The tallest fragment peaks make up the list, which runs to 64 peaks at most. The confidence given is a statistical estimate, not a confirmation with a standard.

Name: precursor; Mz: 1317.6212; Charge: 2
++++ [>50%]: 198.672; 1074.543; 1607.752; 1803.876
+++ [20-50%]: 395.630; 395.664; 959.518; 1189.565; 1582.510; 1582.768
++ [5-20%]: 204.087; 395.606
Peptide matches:
- ESGPTLDMPVPSSFN[+0.9840]DITQEAELR: tentative
Precursor neutral mass: 2633.228 Da
Ions assigned:
y8+ 959.518
y9+ 1074.543
y10+ 1189.565
y14+ 1607.752
y16+ 1803.876

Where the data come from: Origin (species): Rattus norvegicus. Experimental condition: method: nanoLC-MS/MS, data-dependent acquisition, label-free. The digesting enzyme was trypsin.